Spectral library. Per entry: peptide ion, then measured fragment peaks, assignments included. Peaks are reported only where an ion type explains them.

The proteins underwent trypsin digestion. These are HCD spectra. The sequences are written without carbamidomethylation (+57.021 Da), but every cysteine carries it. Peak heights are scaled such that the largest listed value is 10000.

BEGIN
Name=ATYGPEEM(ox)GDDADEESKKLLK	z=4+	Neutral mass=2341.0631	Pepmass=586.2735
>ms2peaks
129.102=6528 y1-H2O
130.086=1725 y1-NH3
136.076=10000 imm. Y
145.097=3975 a2
147.112=3479 y1
155.082=2131 b2-H2O
173.092=4265 b2
260.197=933 y2
284.123=566 GPE internal
318.145=882 b3-H2O
356.145=795 PEE internal
478.786=494 y8-H2O++
487.801=556 y8++
545.310=1749 y9++
580.826=717 y10++
638.340=2107 y11++
650.634=2786 y17+++
695.849=737 y12++
715.362=857 y13-H2O++
716.495=675 y6
724.367=7852 y13++
797.883=799 y14++
862.406=951 y15++
1089.602=586 y9
END
Conf.: secure, 99%

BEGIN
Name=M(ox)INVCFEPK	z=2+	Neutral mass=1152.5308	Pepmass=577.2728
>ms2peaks
120.081=10000 imm. F
129.102=3940 y1-H2O
130.086=702 y1-NH3
133.043=469 imm. C(cam)
147.112=3008 y1
197.127=1085 b2-CH4SO
226.154=1541 y2-H2O
233.131=8325 a2
244.165=6309 y2
261.124=2057 b2
311.170=386 b3-CH4SO
355.197=1847 y3-H2O
373.203=390 y3
375.168=1326 b3
437.147=633 CFE internal
520.277=534 y4
545.276=668 precursor-CH4SO++
680.305=2656 y5
779.372=2971 y6
893.417=6860 y7
1006.508=2275 y8
END
Conf.: secure, 99%